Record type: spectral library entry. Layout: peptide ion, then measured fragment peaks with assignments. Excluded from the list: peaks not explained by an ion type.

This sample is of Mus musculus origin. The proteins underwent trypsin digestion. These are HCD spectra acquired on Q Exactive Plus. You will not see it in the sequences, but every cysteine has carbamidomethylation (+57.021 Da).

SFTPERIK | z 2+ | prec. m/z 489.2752
- 70.07|401 (immonium P)
- 74.06|87 (immonium T)
- 84.04|63 (immonium E-H2O)
- 84.08|260 (immonium K-NH3)
- 86.10|999 (immonium L/I)
- 102.06|46 (immonium E)
- 120.08|820 (immonium F)
- 129.10|495 (y1-H2O)
- 130.09|95 (y1-NH3)
- 147.11|171 (y1)
- 207.11|48 (a2)
- 221.13|58 (internal-FT-CO)
- 235.11|36 (b2)
- 242.19|40 (y2-H2O)
- 249.12|38 (internal-FT)
- 260.20|89 (y2)
- 642.39|27 (y5)
- 725.44|48 (y6-H2O)
- 743.44|45 (y6)
Match probability: 90%

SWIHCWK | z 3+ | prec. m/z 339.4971
- 74.06|135 (y1²⁺)
- 84.08|274 (immonium K-NH3)
- 86.10|999 (immonium L/I)
- 110.07|294 (immonium H)
- 129.10|374 (y1-H2O)
- 130.09|90 (y1-NH3)
- 147.11|109 (y1)
- 159.09|198 (immonium W)
- 246.12|177 (a2)
- 274.12|52 (b2)
- 315.64|330 (y4²⁺)
- 333.19|45 (y2)
- 372.19|72 (y5²⁺)
- 411.18|49 (internal-IHC)
- 456.71|47 (y6-NH3²⁺)
- 484.17|39 (internal-HCW)
- 493.22|155 (y3)
- 630.28|168 (y4)
- 743.36|35 (y5)
Match probability: 99%

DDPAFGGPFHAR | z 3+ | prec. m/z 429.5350
- 110.07|800 (immonium H)
- 120.08|999 (immonium F)
- 175.12|424 (y1)
- 203.07|159 (a2)
- 246.16|175 (y2)
- 314.17|239 (y5²⁺)
- 342.68|253 (y6²⁺)
- 371.19|235 (y7²⁺)
- 383.21|236 (y3)
- 436.22|110 (y8-NH3²⁺)
- 444.73|302 (y8²⁺)
- 480.24|111 (y9²⁺)
- 530.28|178 (y4)
- 627.33|182 (y5)
- 684.35|141 (y6)
- 741.38|565 (y7)
- 888.44|234 (y8)
- 959.48|114 (y9)
Match probability: 99%

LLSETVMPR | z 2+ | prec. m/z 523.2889
- 74.06|49 (immonium T)
- 84.04|76 (immonium E-H2O)
- 86.10|999 (immonium L/I)
- 102.06|51 (immonium E)
- 173.13|244 (internal-LS-CO)
- 175.12|75 (y1)
- 189.09|31 (internal-SE-CO)
- 199.18|469 (a2)
- 201.12|76 (internal-LS)
- 217.08|30 (internal-SE)
- 227.17|135 (b2)
- 255.14|84 (y2-NH3)
- 272.17|92 (y2)
- 318.13|24 (internal-SET)
- 386.19|33 (y3-NH3)
- 401.20|24 (y7-H2O²⁺)
- 403.21|74 (y3)
- 502.28|76 (y4)
- 603.33|208 (y5)
- 732.37|69 (y6)
- 801.39|31 (y7-H2O)
- 819.40|632 (y7)
- 932.48|67 (y8)
Match probability: 99%